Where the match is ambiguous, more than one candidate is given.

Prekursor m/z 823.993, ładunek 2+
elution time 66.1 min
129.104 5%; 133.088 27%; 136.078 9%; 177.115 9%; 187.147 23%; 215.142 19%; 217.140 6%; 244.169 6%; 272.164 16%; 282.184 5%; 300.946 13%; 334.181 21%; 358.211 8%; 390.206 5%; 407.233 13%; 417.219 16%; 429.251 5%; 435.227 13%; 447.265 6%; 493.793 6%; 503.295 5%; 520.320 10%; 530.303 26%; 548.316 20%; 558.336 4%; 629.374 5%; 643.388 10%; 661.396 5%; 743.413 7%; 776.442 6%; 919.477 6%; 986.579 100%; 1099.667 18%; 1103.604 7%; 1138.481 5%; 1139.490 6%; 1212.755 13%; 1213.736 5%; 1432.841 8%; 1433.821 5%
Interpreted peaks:
244.169: y2
358.211: y3
429.251: y4
776.442: y7
986.579: y9
493.793: y9²⁺
1099.667: y10
1212.755: y11
1432.841: y13
215.142: b2
272.164: b3
435.227: b4
548.316: b5
661.396: b6
129.104: y1-H2O
417.219: b4-H2O
530.303: b5-H2O
643.388: b6-H2O
187.147: a2
407.233: a4
520.320: a5
282.184: PLA internal
334.181: LGY internal
447.265: LGYL internal
558.336: PLAYL internal
629.374: PLAYLA internal
136.078: Imm-Y
Candidates, best first:
* TLGYLIPLAYLANPK, probability 99%
Modified residues: none
Molecular formula: C80H127N17O20
Share of listed intensity explained: 79%
Source protein: 3'-5' exonuclease DinG (dinG, A0A7Z8CY97)
Protein positions: 296-310
Taxon: Carnobacterium divergens
Observed mass: 1645.971 Da
Residues whose order the peaks leave open: T1-L2, P7-L8, A9-L11, P14-K15

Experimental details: The sample: material: bacterial cells; medium: meat simulation medium; time: exponential growth phase. Enzyme used for proteolysis: trypsin. Fragmentation was carried out by HCD, with Q Exactive HF-X as the instrument.